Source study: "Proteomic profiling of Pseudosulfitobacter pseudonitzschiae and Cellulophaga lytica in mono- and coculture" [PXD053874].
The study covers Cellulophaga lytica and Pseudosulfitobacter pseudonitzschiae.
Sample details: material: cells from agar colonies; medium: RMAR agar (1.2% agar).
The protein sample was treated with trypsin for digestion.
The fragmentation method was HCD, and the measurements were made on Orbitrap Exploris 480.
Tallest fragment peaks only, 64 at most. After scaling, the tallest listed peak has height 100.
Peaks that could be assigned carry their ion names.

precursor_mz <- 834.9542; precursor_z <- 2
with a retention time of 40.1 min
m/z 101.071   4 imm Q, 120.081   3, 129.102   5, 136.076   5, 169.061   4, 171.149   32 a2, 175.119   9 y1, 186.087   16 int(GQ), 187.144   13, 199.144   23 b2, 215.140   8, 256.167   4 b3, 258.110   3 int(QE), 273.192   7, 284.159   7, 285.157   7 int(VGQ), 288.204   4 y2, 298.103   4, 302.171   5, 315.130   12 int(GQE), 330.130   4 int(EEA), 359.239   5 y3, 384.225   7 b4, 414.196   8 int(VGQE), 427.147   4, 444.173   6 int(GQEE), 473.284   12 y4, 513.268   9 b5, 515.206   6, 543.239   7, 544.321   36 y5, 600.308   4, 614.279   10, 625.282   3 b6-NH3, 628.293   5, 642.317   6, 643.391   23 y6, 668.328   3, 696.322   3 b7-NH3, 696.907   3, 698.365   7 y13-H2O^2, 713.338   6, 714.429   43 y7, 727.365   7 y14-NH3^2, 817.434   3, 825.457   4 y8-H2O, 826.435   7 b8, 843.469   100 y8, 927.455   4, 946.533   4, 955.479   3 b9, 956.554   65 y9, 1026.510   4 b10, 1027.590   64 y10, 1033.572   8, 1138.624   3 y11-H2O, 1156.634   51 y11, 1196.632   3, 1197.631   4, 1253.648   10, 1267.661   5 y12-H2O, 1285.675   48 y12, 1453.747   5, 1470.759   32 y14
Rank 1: VVGQEEAIEAVANAIR, probability 99%
Molecular formula: C71H121N21O25
Precursor mass error: +5.7 ppm
Explained intensity: 81%
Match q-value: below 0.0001
Protein match: Chaperone protein ClpB (clpB, F0R9X4)
Protein's organism: Cellulophaga lytica
Stretches of unproven order: none